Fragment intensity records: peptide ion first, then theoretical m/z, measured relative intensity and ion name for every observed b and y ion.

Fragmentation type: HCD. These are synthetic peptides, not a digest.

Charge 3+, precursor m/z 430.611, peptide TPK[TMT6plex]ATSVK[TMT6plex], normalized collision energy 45
376.276  100% [y1]
562.376  41% [y3]
475.344  29% [y2]
199.108  17% [b2]
278.686  15% [b3^2]
663.424  11% [y4]
734.461  6% [y5]
556.366  5% [b3]
627.403  4% [b4]
314.205  2% [b4^2]
546.363  1% [y6^2]

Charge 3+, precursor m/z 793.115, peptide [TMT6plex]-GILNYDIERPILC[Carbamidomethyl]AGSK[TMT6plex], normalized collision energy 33
736.926  100% [y11^2]
905.493  37% [b6]
652.364  35% [b9^2]
1074.618  25% [y8]
615.863  24% [y9^2]
400.276  20% [b2]
751.397  13% [y5]
287.192  11% [b1]
513.360  11% [b3]
520.329  11% [y3]
591.366  11% [y4]
989.535  11% [y15^2]
627.403  9% [b4]
794.440  9% [y12^2]
864.481  8% [y6]
932.993  8% [y14^2]
376.276  7% [y1]
537.813  7% [y8^2]
875.972  7% [y13^2]
1147.620  5% [b8]
463.308  4% [y2]
790.466  4% [b5]
1018.577  4% [b7]
680.384  3% [y10^2]
757.432  3% [b11^2]
1046.077  3% [y16^2]
376.202  2% [y5^2]
813.974  2% [b12^2]
893.990  2% [b13^2]
929.508  2% [b14^2]
432.744  1% [y6^2]
958.019  1% [b15^2]
977.565  1% [y7]
1001.535  1% [b16^2]

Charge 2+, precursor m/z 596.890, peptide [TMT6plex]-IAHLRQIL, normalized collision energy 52
414.291  100% [b2]
343.254  49% [b1]
551.350  46% [b3]
529.346  8% [y4]
664.434  7% [b4]
132.102  5% [y1]
410.771  4% [b5^2]
642.430  3% [y5]
850.526  3% [y7]
332.721  2% [b4^2]
779.489  2% [y6]
245.186  1% [y2]

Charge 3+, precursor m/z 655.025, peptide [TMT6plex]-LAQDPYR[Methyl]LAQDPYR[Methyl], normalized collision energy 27
653.849  100% [y10^2]
449.251  80% [y3]
657.377  79% [b4]
757.912  65% [b11^2]
189.135  8% [y1]
343.254  3% [b1]
542.350  2% [b3]
887.970  2% [b13^2]
414.291  1% [b2]
692.336  1% [y5]
763.373  1% [y6]
876.457  1% [y7]

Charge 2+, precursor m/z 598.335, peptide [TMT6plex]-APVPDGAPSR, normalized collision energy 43
487.262  100% [y5]
301.207  50% [b1]
497.328  24% [b3]
895.463  21% [y9]
175.119  19% [y1]
699.342  14% [y7]
709.408  11% [b5]
359.204  10% [y3]
398.260  10% [b2]
766.430  7% [b6]
837.467  5% [b7]
430.241  3% [y4]
602.289  3% [y6]
350.175  2% [y7^2]
798.410  2% [y8]

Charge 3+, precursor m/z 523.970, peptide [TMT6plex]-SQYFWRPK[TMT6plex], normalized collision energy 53
445.261  100% [b2]
317.202  69% [b1]
473.328  69% [y2]
376.276  51% [y1]
608.324  34% [b3]
755.393  9% [b4]
237.168  5% [y2^2]
941.472  1% [b5]

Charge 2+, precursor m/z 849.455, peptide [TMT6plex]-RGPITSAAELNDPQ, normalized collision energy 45
244.129  100% [y2]
147.076  62% [y1]
456.777  21% [b7^2]
386.271  14% [b1]
492.295  11% [b8^2]
556.817  8% [b9^2]
443.293  6% [b2]
1112.626  5% [b9]
359.156  4% [y3]
841.509  3% [b6]
912.546  3% [b7]
983.584  3% [b8]
653.430  1% [b4]

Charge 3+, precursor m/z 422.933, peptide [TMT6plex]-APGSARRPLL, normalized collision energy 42
301.207  100% [b1]
455.282  49% [b3]
385.230  44% [b6^2]
483.796  16% [y9^2]
542.314  11% [b4]
132.102  10% [y1]
342.239  5% [y3]
463.280  5% [b7^2]
245.186  4% [y2]
498.340  4% [y4]
613.351  4% [b5]
398.260  3% [b2]
769.452  2% [b6]
435.269  1% [y8^2]